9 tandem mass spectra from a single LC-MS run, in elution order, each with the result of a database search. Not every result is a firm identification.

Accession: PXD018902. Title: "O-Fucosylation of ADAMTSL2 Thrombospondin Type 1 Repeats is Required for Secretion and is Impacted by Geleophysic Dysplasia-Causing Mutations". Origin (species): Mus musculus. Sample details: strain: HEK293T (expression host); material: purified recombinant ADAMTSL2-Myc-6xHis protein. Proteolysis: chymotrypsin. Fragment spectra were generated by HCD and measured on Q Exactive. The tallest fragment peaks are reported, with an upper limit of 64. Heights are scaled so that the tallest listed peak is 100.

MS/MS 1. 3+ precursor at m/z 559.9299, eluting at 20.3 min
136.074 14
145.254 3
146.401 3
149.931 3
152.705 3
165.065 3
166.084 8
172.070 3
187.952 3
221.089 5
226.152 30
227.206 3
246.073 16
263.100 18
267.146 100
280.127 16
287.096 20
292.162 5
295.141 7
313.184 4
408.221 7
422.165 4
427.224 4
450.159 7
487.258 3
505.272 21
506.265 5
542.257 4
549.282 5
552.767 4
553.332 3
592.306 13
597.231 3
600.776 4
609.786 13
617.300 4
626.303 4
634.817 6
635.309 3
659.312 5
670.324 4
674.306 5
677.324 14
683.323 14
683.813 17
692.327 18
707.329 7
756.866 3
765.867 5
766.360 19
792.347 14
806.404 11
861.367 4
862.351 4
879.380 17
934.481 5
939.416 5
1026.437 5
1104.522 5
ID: FFN(deam)GNYKVDSPKNF [0.90]; else FFNGN(deam)YKVDSPKNF [0.10]
The fragments leave the site open.
Peak annotations for the first candidate:
- a2, 267.146
- int PK, 226.152
- y4, 505.272
- int N(deam)GN, 287.096
- y2-NH3, 263.100
- y12++, 692.327
- y12-NH3++, 683.813
- y2, 280.127
- imm. Y, 136.074
- y12-H2O++, 683.323
- y5, 592.306
- y7, 806.404
- y1, 166.084
- b2, 295.141
- b4-NH3, 450.159
- y3, 408.221
- y6, 707.329
- y11++, 634.817
- y13++, 765.867
- int YK, 292.162
- y8, 934.481
- y9++, 549.282
- y11-NH3++, 626.303
- int SPKN, 427.224
- int SPK, 313.184
- int GN, 172.070
- b13++, 756.866

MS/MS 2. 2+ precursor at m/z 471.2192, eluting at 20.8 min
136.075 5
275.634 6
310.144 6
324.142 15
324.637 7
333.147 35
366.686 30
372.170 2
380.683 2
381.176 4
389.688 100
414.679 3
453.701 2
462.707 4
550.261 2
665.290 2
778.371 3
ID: M(ox)NINASIY [0.25]
Peak annotations:
- imm. Y, 136.075
- prec-NH3++, 462.707
- y5-NH3, 550.261

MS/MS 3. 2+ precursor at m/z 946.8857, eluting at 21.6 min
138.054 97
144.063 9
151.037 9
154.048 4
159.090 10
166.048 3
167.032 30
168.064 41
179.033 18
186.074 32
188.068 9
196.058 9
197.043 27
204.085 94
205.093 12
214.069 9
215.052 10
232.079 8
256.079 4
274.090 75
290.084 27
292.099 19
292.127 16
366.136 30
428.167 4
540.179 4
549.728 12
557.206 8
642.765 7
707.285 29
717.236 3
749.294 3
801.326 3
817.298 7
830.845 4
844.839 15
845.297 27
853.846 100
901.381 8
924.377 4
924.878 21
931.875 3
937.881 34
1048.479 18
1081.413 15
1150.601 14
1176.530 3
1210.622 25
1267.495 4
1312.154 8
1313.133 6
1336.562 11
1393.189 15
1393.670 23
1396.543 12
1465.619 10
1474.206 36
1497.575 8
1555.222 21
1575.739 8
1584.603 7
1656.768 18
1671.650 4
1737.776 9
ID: C(pyrocam)AGREC(cam)QPRWETSSW [0.70]
Peak annotations:
- prec-H2O++, 937.881
- b11++, 707.285
- b7, 845.297
- y8, 1048.479
- y2, 292.127
- b14++, 844.839
- b9-NH3, 1081.413
- y1, 205.093
- b11-NH3, 1396.543
- b9++, 549.728
- y10, 1336.562
- y11, 1465.619
- imm. W, 159.090
- b12-NH3, 1497.575
- b5, 557.206
- b13-NH3, 1584.603
- b10++, 642.765
- a7, 817.298
- b10-NH3, 1267.495
- b4, 428.167
- b14-NH3, 1671.650
- b5-NH3, 540.179
- b13++, 801.326
- b12-NH3++, 749.294
- b6, 717.236
- y9, 1176.530

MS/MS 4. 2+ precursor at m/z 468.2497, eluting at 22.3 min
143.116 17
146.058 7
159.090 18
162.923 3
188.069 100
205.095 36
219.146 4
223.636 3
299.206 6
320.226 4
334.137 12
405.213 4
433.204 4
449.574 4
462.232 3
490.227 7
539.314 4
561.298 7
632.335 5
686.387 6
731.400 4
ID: GFVIQSVW [0.55]
Peak annotations:
- b2, 205.095
- imm. W, 159.090
- b6, 632.335
- b7, 731.400

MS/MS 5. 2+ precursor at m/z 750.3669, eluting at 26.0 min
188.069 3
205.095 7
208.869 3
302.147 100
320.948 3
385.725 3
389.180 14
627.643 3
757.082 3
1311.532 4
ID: IVEGQDAEVGLSPW [0.60]
Peak annotations:
- y2, 302.147
- y3, 389.180
- y1, 205.095

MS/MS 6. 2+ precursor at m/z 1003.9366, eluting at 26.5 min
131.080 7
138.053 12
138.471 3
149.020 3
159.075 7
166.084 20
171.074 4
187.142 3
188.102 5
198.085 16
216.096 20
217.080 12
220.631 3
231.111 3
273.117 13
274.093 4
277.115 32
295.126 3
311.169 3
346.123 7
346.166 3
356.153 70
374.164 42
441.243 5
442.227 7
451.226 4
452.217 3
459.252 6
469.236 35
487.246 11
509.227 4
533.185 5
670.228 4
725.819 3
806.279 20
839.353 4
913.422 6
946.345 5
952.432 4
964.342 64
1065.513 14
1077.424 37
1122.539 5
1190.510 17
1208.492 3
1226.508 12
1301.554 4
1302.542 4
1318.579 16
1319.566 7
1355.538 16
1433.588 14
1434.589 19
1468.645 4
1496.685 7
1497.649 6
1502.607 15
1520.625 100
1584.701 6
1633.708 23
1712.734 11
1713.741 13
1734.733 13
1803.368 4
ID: SANTISDQLLGTGSESEEF with a sodium ion in place of a proton (+21.982 Da); the site is not settled [0.90]
Peak annotations:
- y14, 1520.625
- b4-H2O, 356.153
- y9, 964.342
- b4, 374.164
- y10, 1077.424
- b5-H2O, 469.236
- y2-H2O, 277.115
- y15, 1633.708
- int NT, 216.096
- y1, 166.084
- y7, 806.279
- y13 iso1, 1434.589
- y11, 1190.510
- int NT-H2O, 198.085
- y12, 1318.579
- y14-H2O, 1502.607
- y13, 1433.588
- b17 iso1, 1713.741
- b3, 273.117
- int SE, 217.080
- b17, 1712.734
- b5, 487.246
- b2, 159.075
- a2, 131.080
- a5, 459.252
- b9-NH3, 913.422
- int NT-CO, 188.102
- y4, 533.185
- y2, 295.126
- a4, 346.166

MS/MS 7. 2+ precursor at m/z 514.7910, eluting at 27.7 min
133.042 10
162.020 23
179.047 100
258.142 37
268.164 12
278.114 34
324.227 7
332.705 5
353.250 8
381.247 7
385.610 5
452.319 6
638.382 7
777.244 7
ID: SGLIGPLIVC(cam) [0.90]
Peak annotations:
- y1, 179.047
- b3, 258.142
- y2, 278.114
- int IGP, 268.164
- imm. C(cam), 133.042
- int LIGP, 381.247
- b7, 638.382
- int PLI, 324.227

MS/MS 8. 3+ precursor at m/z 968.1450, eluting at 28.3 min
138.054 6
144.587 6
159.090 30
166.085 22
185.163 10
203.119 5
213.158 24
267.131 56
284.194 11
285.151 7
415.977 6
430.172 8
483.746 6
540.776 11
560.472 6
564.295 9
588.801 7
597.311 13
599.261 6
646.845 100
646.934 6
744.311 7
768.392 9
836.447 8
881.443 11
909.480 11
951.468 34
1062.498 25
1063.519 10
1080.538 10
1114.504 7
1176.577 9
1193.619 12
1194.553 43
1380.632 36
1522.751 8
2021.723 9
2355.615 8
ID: IVAQGPTNQGLNVMVWNQN(deam)GKSPSITF at M+1 [0.90]
Peak annotations:
- y2, 267.131
- y9, 951.468
- imm. W, 159.090
- y10-NH3, 1062.498
- b2, 213.158
- y1, 166.085
- b12, 1193.619
- b9, 909.480
- b3, 284.194
- a2, 185.163
- y5, 564.295
- b12-NH3, 1176.577
- y8, 836.447
- int GLN, 285.151

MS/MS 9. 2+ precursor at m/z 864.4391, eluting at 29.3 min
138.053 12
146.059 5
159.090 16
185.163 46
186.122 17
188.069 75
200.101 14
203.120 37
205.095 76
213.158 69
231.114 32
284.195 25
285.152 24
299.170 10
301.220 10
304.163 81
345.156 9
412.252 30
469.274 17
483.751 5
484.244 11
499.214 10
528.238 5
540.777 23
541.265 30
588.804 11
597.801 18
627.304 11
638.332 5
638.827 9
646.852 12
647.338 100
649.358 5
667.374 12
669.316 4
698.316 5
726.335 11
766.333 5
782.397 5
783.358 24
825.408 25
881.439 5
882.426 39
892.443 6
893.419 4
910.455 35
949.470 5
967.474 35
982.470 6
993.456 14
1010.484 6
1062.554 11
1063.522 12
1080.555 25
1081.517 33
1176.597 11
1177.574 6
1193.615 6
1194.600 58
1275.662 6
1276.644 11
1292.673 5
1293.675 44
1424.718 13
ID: IVAQGPTN(deam)QGLNVMVW [0.90]; else IVAQGPTNQ(deam)GLNVMVW [0.10]
The fragments leave the site open.
Peak annotations for the first candidate:
- y2, 304.163
- y1, 205.095
- b2, 213.158
- b12, 1194.600
- a2, 185.163
- b13, 1293.675
- int VM-CO, 203.120
- b10, 967.474
- b9, 910.455
- int VM, 231.114
- b4, 412.252
- b11, 1080.555
- b3, 284.195
- int GLN, 285.152
- b5, 469.274
- imm. W, 159.090
- int AQ, 200.101
- b14, 1424.718
- b7, 667.374
- b13-NH3, 1276.644
- b12-H2O, 1176.597
- b11-H2O, 1062.554
- int VAQ, 299.170
- int NVM, 345.156
- b9-H2O, 892.443
- b12-NH3, 1177.574
- b13-H2O, 1275.662
- b7-H2O, 649.358
- b8, 782.397
- b10-H2O, 949.470